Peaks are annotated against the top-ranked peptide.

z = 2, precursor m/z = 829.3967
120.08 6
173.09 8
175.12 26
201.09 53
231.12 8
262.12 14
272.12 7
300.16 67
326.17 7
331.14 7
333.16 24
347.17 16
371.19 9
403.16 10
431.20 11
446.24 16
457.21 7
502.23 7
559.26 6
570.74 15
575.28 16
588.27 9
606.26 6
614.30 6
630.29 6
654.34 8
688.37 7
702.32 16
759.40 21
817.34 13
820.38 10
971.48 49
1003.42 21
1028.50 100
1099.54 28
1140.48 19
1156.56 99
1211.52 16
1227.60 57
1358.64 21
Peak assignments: a2+ at 173.09, y1+ at 175.12, b2+ at 201.09, internal-VM at 231.12, internal-VGD at 272.12, b3+ at 300.16, internal-MAGA at 331.14, y3+ at 347.17, b4+ at 431.20, y4+ at 446.24, b5+ at 502.23, b6+ at 559.26, y5+ at 575.28, y13++ at 614.30, b7+ at 630.29, y6+ at 688.37, y7+ at 759.40, y9+ at 971.48, y10+ at 1028.50, y11+ at 1099.54, y12+ at 1156.56, y13+ at 1227.60, y14+ at 1358.64
Sequences that fit:
1. AEVMAGAGPDAIEVGDR	99%
Mods: none
Molecular formula: C68H112N20O26S
Calculated mass: 1656.7777 Da
Explained intensity: 75%
Measured neutral mass: 1656.779 Da
Residues the ladder does not order: A1-E2, P9-D10, G15-D16

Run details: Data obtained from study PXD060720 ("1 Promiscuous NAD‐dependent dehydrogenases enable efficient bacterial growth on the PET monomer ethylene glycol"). Species sampled: Paracoccus denitrificans SD1. The study asks which enzymes let Paracoccus denitrificans grow on the PET monomer ethylene glycol. Label-free whole-cell proteomics compared cells grown on ethylene glycol with cells grown on glyoxylate, and also profiled laboratory-evolved strains grown on ethylene glycol. Protein cleavage by trypsin. For these measurements the instrument was Orbitrap Exploris 480 and fragmentation was done by HCD.